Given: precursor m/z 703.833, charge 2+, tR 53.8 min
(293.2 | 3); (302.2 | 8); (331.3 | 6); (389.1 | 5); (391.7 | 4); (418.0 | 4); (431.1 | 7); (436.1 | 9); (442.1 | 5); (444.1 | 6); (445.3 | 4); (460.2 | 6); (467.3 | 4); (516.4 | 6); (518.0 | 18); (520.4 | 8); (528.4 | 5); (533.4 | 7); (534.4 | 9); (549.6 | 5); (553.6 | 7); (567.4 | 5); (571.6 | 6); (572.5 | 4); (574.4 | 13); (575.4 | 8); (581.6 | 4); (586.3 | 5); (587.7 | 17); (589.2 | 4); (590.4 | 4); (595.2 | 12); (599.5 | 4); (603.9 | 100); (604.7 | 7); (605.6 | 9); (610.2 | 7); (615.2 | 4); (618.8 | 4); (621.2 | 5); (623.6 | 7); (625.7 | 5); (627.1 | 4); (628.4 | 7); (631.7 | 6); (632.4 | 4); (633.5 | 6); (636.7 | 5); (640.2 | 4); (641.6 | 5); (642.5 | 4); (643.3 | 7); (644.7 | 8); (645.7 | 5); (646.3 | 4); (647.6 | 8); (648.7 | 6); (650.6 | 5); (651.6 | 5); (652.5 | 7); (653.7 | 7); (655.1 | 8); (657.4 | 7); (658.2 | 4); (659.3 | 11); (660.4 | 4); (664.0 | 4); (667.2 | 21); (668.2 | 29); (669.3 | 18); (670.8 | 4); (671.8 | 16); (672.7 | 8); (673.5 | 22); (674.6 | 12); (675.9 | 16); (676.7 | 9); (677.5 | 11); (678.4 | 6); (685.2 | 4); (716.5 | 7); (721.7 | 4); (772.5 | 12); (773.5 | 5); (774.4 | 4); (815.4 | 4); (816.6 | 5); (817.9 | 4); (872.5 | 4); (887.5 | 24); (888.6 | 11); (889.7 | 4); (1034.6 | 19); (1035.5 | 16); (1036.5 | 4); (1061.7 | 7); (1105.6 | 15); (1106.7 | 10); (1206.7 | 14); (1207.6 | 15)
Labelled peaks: y3 at 331.3; y4 at 574.4; y5 at 673.5; y6 at 772.5; y7 at 887.5; y8 at 1034.6; y8++ at 518.0; y9 at 1105.6; y10 at 1206.7; y10++ at 603.9; b3 at 302.2; b5 at 520.4; b7-H2O at 716.5; b8-H2O at 815.4; y5 iso1 at 674.6; y6 iso1 at 773.5; y7 iso1 at 888.6; y9 iso1 at 1106.7
What it could be:
1. TVTAM(+15.99)DVVY(+79.97)ALK (confident, 99%)
Molecular formula: C59H100N13O22PS
Theoretical neutral mass: 1405.6564 Da
Cleavages seen: 8 of 11
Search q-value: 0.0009
Species: Homo sapiens
Neutral mass: 1405.651 Da
Order taken from the database: T1-V2, A10-K12

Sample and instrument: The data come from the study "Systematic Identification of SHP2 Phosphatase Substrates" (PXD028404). Organism: Homo sapiens. Conditions of this sample: strain: HEK293 SHP2 knockout; material: cells; genotype: SHP2 C459S/D425A substrate-trapping mutant; treatment: EGF; extract: global, PT66 phosphotyrosine antibody and PolyMAC enrichment. Proteins were proteolysed with trypsin. Precursors were fragmented using CID; instrument: LTQ Orbitrap Velos. Fragment masses are of low resolution, good to about 0.5 m/z.